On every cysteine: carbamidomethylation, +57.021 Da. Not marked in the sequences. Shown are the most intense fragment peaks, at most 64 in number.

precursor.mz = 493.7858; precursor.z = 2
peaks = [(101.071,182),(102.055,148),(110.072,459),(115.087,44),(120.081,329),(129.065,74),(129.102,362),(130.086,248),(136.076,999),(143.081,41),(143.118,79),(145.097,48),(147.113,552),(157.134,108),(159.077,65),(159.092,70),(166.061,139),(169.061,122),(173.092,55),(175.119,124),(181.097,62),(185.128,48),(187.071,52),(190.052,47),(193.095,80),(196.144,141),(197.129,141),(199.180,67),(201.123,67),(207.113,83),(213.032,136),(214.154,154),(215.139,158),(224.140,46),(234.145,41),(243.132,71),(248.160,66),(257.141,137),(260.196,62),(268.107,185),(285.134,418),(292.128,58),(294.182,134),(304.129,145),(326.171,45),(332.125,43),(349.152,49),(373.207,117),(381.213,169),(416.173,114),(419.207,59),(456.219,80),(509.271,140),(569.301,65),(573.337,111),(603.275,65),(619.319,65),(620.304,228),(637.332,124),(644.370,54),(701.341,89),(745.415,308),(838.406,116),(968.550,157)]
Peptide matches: {"QITAAQNLK": "99%"}
Modified residues: none
Elemental formula: C42H75N13O14
Monoisotopic mass: 985.5556 Da
Precursor error: +1.4 ppm
Bond coverage: 5 of 8
Organism: Danio rerio
Measured neutral mass: 985.557 Da
Annotation:
* 101.071 = a1
* 129.102 = y1-18
* 130.086 = y1-17
* 147.113 = y1
* 214.154 = a2
* 224.140 = b2-18
* 260.196 = y2
* 326.171 = b3-17
* 373.207 = y7^2
* 573.337 = y5
* 644.370 = y6
* 745.415 = y7

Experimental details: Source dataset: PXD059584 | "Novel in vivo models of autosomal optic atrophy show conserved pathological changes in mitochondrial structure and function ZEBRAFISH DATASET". Source organism: Danio rerio. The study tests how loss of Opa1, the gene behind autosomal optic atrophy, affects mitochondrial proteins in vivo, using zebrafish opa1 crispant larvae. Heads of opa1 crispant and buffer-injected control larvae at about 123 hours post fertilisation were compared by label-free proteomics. The protein sample was treated with trypsin for digestion. Acquired on Q Exactive. Where isotope peaks gave a fragment's charge, it was converted to its singly charged m/z.